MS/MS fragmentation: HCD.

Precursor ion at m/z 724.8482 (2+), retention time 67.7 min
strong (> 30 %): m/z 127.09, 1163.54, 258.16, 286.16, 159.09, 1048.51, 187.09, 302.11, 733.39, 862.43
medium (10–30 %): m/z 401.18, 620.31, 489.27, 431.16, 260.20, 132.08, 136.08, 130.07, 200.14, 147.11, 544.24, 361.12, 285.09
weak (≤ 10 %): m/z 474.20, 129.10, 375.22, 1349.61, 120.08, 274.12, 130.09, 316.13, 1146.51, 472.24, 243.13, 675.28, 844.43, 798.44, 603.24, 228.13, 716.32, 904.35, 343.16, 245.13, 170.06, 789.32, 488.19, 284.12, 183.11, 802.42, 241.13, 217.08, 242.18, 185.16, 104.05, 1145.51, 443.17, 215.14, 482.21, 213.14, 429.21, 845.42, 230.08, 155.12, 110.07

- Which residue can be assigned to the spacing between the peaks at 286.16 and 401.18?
  Spacing 115.02 -> aspartate (D), residue mass 115.03.

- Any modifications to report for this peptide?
  None to report.

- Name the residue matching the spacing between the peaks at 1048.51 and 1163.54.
  Taking the difference yields 115.03, in agreement with aspartate (D), residue mass 115.03.

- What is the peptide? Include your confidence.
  {"VWDWELMNDIK": "confident"}

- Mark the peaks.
  - 104.05: M immonium
- 129.10: y1-H2O
- 130.09: y1-NH3
- 147.11: y1
- 159.09: W immonium
- 215.14: int. EL-CO
- 230.08: int. ND
- 242.18: y2-H2O
- 243.13: int. EL
- 245.13: int. LM
- 258.16: a2
- 260.20: y2
- 274.12: int. WD-CO
- 286.16: b2
- 302.11: int. WD
- 316.13: int. WE
- 343.16: int. NDI
- 361.12: int. MND
- 375.22: y3
- 401.18: b3
- 429.21: int. WEL
- 431.16: int. DWE
- 472.24: y4-NH3
- 474.20: int. LMND
- 488.19: int. WDW
- 489.27: y4
- 544.24: int. DWEL
- 620.31: y5
- 733.39: y6
- 844.43: y7-H2O
- 862.43: y7
- 1048.51: y8
- 1146.51: y9-NH3
- 1163.54: y9
- 1349.61: y10

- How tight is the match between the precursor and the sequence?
  By calculation the m/z is 724.8476, which means an error of +0.9 ppm.